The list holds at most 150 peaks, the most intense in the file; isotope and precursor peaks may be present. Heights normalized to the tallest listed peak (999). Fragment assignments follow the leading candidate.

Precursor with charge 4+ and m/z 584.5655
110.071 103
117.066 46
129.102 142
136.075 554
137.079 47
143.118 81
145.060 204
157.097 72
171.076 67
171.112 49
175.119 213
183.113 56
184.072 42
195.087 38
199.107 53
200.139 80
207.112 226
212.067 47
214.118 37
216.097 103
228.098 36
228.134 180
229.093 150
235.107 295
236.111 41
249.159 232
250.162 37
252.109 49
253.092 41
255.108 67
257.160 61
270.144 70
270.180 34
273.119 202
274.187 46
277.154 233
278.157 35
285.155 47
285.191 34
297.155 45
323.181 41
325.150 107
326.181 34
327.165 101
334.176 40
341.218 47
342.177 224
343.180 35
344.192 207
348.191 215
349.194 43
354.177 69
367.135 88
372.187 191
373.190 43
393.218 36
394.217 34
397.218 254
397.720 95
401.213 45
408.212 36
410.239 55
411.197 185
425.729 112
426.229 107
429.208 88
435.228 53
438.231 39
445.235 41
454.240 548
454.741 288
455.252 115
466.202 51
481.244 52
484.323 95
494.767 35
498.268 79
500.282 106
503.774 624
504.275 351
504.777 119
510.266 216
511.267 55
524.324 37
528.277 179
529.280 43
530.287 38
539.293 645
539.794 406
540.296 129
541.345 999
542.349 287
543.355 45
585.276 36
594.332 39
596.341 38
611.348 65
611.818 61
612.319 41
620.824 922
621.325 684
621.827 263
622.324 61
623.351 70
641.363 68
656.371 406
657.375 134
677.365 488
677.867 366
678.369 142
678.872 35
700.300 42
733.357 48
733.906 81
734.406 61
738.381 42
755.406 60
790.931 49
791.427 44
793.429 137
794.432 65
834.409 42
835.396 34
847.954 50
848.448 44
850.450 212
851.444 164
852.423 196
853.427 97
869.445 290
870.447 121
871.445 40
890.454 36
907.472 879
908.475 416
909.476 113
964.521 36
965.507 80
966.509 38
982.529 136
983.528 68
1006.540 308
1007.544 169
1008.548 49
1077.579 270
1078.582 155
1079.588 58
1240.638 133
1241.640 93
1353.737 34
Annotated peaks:
110.071: immonium H
117.066: a(2)
129.102: int(GV-CO)
136.075: immonium Y
137.079: immonium Y 13C
143.118: int(AV-CO)
145.060: b(2)
157.097: int(GV)
171.112: int(AV)
175.119: y(1)
195.087: int(GH)
200.139: int(LN-CO)
207.112: int(YA-CO)
214.118: int(GVG)
216.097: b(3)
228.134: int(LN)
229.093: int(NN)
235.107: int(YA)
236.111: int(YA) 13C
249.159: int(LY-CO)
250.162: int(LY-CO) 13C
252.109: int(GGH)
253.092: int(HD)
255.108: b(4)-H2O
257.160: y(2)-NH3
270.180: int(GVL)
273.119: b(4)
274.187: y(2)
277.154: int(LY)
278.157: int(LY) 13C
285.155: int(GAGV)
334.176: int(YAV)
341.218: int(NLL)
342.177: int(LNN)
343.180: int(LNN) 13C
344.192: a(5)
348.191: int(LYA)
349.194: int(LYA) 13C
354.177: b(5)-H2O
367.135: int(GGHD)
372.187: b(5)
373.190: b(5) 13C
397.218: y(7) 2+
397.720: y(7) 2+ 13C
401.213: a(6)
411.197: b(6)-H2O
425.729: y(8) 2+
426.229: y(8) 2+ 13C
429.208: b(6)
445.235: y(9)-H2O 2+
454.240: y(9) 2+
454.741: y(9) 2+ 13C
484.323: y(4)
494.767: y(10)-H2O 2+
500.282: a(7)
503.774: y(10) 2+
504.275: y(10) 2+ 13C
504.777: y(10) 2+ 13C2
510.266: b(7)-H2O
511.267: b(7)-H2O 13C
528.277: b(7)
529.280: b(7) 13C
539.293: y(11) 2+
539.794: y(11) 2+ 13C
540.296: y(11) 2+ 13C2
541.345: y(5)
542.349: y(5) 13C
543.355: y(5) 13C2
611.818: y(12)-H2O 2+
612.319: y(12)-H2O 2+ 13C
620.824: y(12) 2+
621.325: y(12) 2+ 13C
621.827: y(12) 2+ 13C2
622.324: y(12) 2+ 13C3
623.351: b(8)-H2O
641.363: b(8)
656.371: y(6)
657.375: y(6) 13C
677.365: y(13) 2+
677.867: y(13) 2+ 13C
678.369: y(13) 2+ 13C2
678.872: y(13) 2+ 13C3
733.906: y(14) 2+
734.406: y(14) 2+ 13C
738.381: b(9)-NH3
755.406: b(9)
790.931: y(15) 2+
791.427: y(15) 2+ 13C
793.429: y(7)
794.432: y(7) 13C
847.954: y(16) 2+
848.448: y(16) 2+ 13C
850.450: y(8)
852.423: b(10)-NH3
853.427: b(10)-NH3 13C
869.445: b(10)
870.447: b(10) 13C
871.445: b(10) 13C2
890.454: y(9)-NH3
907.472: y(9)
908.475: y(9) 13C
909.476: y(9) 13C2
964.521: b(11)-H2O
965.507: b(11)-NH3
966.509: b(11)-NH3 13C
982.529: b(11)
983.528: b(11) 13C
1006.540: y(10)
1007.544: y(10) 13C
1008.548: y(10) 13C2
1077.579: y(11)
1078.582: y(11) 13C
1079.588: y(11) 13C2
1240.638: y(12)
1241.640: y(12) 13C
Peptide matches: {"SGAGVGVLNNLLYAVGGHDGPLVR": 0.99}
Modified residues: none | Protein: Kelch-like protein 2 (KLHL2, O95198) | Location: 487-510 | Organism: Homo sapiens | Neutral mass: 2334.233 Da | Order not shown by the fragments: S1-G2, P21-L22

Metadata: organism=Homo sapiens. Proteins were proteolysed with trypsin. Peptides were fragmented with HCD.